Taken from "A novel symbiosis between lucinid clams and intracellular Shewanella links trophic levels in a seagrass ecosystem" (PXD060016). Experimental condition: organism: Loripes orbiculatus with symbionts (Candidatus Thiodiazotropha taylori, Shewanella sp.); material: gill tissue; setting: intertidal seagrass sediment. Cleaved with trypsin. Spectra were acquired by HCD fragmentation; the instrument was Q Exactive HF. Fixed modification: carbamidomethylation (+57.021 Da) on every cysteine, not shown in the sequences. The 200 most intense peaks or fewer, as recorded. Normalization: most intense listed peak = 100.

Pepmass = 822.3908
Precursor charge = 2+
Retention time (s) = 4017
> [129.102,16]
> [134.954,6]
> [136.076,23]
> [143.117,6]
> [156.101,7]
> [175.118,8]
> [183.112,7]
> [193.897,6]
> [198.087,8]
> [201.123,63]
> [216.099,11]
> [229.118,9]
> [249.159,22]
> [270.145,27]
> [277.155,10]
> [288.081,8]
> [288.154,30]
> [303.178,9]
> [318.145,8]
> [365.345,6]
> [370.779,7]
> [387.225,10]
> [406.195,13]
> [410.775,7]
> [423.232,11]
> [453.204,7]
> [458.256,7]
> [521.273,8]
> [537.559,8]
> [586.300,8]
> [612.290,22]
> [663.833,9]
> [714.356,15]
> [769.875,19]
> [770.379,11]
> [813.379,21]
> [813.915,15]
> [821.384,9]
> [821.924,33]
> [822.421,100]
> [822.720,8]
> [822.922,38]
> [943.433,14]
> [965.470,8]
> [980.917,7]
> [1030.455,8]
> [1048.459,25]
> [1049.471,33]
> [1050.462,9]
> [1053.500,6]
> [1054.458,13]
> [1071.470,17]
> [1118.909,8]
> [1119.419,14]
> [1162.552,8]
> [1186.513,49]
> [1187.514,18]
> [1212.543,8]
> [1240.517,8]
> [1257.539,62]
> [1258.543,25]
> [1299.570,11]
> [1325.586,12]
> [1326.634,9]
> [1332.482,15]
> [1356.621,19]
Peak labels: y1 +R (175.118); y3 +TF (423.232); y4 +Y (586.300); y5 +Q (714.356); y7 +ND (943.433); y8 +Q (1071.470); y9 +D (1186.513); y10 +A (1257.539); y11 +V (1356.621); b3 +SSI (288.154); b4 +V (387.225); b5 +A (458.256); y8-NH3 (1054.458); y10-NH3 (1240.517); y13-H2O^2 (769.875); b3-H2O (270.145); precursor-H2O^2 (813.379); internal-SI-H2O (183.112); internal-SI (201.123); imm. Y (136.076); y13-H2O^2 13C (770.379); y9 13C (1187.514); y10 13C (1258.543)
Top candidate: SSIVADQNDQYTFR
How sure: secure
Other possibilities: -
Mods: none
Formula: C70H106N20O26
Calculated monoisotopic mass: 1642.7587 Da
Matched intensity: 45%
Bond coverage: 9 of 13
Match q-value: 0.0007
Order taken from the database: S1-I3, N8-D9, T12-F13